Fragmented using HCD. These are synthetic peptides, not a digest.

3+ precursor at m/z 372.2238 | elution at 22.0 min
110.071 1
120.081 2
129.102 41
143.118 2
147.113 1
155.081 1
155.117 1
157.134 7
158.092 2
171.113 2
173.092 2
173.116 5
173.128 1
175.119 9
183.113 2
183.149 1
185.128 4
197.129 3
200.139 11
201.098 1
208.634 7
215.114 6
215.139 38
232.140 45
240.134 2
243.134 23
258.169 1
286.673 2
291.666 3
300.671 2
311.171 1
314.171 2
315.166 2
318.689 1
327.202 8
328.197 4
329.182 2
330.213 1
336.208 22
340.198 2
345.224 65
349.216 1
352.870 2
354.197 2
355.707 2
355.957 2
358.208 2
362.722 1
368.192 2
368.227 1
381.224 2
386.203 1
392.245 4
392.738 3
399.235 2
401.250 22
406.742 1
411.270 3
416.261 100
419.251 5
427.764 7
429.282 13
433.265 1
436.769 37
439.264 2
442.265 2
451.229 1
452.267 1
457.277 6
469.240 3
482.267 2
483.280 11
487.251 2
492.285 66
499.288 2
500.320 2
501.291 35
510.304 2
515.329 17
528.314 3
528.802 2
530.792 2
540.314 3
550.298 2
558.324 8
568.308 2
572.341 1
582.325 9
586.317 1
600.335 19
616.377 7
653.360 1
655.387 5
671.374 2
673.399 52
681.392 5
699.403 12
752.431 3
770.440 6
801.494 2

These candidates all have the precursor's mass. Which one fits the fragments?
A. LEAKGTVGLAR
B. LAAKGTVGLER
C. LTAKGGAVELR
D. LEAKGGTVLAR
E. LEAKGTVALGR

Answer: E (LEAKGTVALGR).

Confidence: almost certain
What each peak is: int. VA-CO at 143.118, int. AL-CO at 157.134, y1-NH3 at 158.092, int. VA at 171.113, y3++ at 173.116, y1 at 175.119, int. AL at 185.128, int. AK at 200.139, y4++ at 208.634, y2-NH3 at 215.114, a2 at 215.139, y2 at 232.140, b2 at 243.134, y5++ at 258.169, b6-H2O++ at 291.666, b6++ at 300.671, int. EAK-H2O at 311.171, b3 at 314.171, y3-NH3 at 328.197, int. EAK at 329.182, y3 at 345.224, int. AKGT at 358.208, int. EAKG at 386.203, y8-H2O++ at 392.245, y8-NH3++ at 392.738, y4-NH3 at 399.235, y8++ at 401.250, y4 at 416.261, y9-H2O++ at 427.764, b9-H2O++ at 433.265, y9++ at 436.769, b4 at 442.265, y10-H2O++ at 492.285, b5 at 499.288, y10++ at 501.291, y5 at 515.329, a6 at 572.341, b6-H2O at 582.325, b6 at 600.335, y6 at 616.377, y7-H2O at 655.387, y7 at 673.399, b7-H2O at 681.392, b7 at 699.403, b8-H2O at 752.431, b8 at 770.440, y8 at 801.494